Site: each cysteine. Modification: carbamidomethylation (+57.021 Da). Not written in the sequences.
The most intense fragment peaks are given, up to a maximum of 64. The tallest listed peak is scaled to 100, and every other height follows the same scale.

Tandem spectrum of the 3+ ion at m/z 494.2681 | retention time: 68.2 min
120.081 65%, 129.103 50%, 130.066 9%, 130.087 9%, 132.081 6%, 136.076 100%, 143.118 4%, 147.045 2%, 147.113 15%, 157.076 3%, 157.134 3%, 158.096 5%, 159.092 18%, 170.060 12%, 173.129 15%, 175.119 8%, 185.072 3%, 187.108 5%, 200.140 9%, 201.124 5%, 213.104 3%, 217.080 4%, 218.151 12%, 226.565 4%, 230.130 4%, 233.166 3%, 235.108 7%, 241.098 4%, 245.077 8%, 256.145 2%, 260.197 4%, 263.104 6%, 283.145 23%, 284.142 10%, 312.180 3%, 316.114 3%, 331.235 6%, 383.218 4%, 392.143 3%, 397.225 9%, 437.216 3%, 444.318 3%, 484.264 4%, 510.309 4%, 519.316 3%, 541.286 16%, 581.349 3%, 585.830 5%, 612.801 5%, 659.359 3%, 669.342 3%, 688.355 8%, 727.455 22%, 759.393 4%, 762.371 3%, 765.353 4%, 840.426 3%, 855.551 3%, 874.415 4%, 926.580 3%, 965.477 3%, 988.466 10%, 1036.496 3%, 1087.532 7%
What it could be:
* YFDEAKPWILAK [confident, 99%]
Theoretical neutral mass: 1479.7762 Da | Explained intensity: 69% | Bonds covered: 9 of 11 | Source protein: Methionine--tRNA ligase (metG, H9UC66) | Observed mass: 1479.782 Da | Order not fixed by the main ion series: D3-E4, P7-W8
Fragment ions:
120.081 65% = immonium F, 129.103 50% = y1-H2O, 130.066 9% = ?, 130.087 9% = y1-NH3, 132.081 6% = ?, 136.076 100% = immonium Y, 143.118 4% = ?, 147.045 2% = ?, 147.113 15% = y1, 157.076 3% = ?, 157.134 3% = ?, 158.096 5% = ?, 159.092 18% = immonium W, 170.060 12% = ?, 173.129 15% = ?, 175.119 8% = ?, 185.072 3% = ?, 187.108 5% = ?, 200.140 9% = y2-H2O, 201.124 5% = y2-NH3, 213.104 3% = ?, 217.080 4% = int DE-CO, 218.151 12% = y2, 226.565 4% = ?, 230.130 4% = ?, 233.166 3% = ?, 235.108 7% = int FD-CO, 241.098 4% = ?, 245.077 8% = int DE, 256.145 2% = int PW-CO, 260.197 4% = ?, 263.104 6% = int FD, 283.145 23% = a2, 284.142 10% = int PW, 312.180 3% = ?, 316.114 3% = int DEA, 331.235 6% = y3, 383.218 4% = ?, 392.143 3% = int FDE, 397.225 9% = int PWI, 437.216 3% = ?, 444.318 3% = y4, 484.264 4% = ?, 510.309 4% = int PWIL, 519.316 3% = y9-H2O(2+), 541.286 16% = ?, 581.349 3% = int PWILA, 585.830 5% = y10(2+), 612.801 5% = ?, 659.359 3% = y11(2+), 669.342 3% = ?, 688.355 8% = ?, 727.455 22% = y6, 759.393 4% = ?, 762.371 3% = ?, 765.353 4% = ?, 840.426 3% = ?, 855.551 3% = y7, 874.415 4% = ?, 926.580 3% = y8, 965.477 3% = ?, 988.466 10% = ?, 1036.496 3% = ?, 1087.532 7% = ?

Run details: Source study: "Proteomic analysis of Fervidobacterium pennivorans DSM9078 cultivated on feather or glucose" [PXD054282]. Organism: Fervidobacterium pennivorans DSM 9078. The study asks which enzymes the thermophilic anaerobe Fervidobacterium pennivorans DSM 9078 uses to degrade chicken feather keratin. Cells were grown with feather or glucose as the sole carbon source, and both the cellular proteome and the exoproteome were analysed by label-free shotgun proteomics. Experimental condition: strain: DSM 9078; genome: CP003260. enzyme=trypsin. The peptides were measured on Orbitrap Exploris 480.